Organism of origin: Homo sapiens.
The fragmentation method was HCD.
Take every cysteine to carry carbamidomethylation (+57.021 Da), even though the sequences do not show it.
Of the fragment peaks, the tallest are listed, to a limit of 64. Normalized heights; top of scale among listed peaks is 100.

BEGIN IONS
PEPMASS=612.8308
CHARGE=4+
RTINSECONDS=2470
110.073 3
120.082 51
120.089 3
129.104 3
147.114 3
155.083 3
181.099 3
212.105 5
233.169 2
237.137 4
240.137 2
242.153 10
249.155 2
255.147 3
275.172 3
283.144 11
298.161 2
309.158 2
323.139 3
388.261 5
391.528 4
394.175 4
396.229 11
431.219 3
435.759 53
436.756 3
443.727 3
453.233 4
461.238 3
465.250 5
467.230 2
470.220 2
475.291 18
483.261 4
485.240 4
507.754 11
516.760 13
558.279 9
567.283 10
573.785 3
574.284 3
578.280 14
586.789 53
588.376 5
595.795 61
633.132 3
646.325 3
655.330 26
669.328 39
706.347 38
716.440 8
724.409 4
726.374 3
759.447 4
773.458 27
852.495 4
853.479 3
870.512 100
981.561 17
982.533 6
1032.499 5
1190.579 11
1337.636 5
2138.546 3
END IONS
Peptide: VHGHFQPTQTGFLQPGGALSLQK
P(correct): 99%
Mods: none | Formula: C111H170N32O31 | Matched intensity: 80% | Protein match: G protein pathway suppressor 2 (GPS2, Q13227) | Location: 232-254
Fragment ions:
ion	m/z
immonium H	110.07
immonium F	120.08
y1-18	129.10
y1	147.11
int(PG)	155.08
int(PGG)	212.11
b2	237.14
int(LQ)	242.15
y2	275.17
int(QPG)	283.14
y3	388.26
int(LQPG)	396.23
b4	431.22
y9^2+	435.76
b8-18^2+	443.73
int(GHFQ)	470.22
y4	475.29
int(PGGALS)	483.26
int(PTQTG)	485.24
b9-18^2+	507.75
b9^2+	516.76
b10-18^2+	558.28
b10^2+	567.28
b11-18^2+	586.79
y5	588.38
b11^2+	595.80
b12^2+	669.33
b6	706.35
y7	716.44
y8	773.46
y9-18	852.50
y9-17	853.48
y9	870.51
b11	1190.58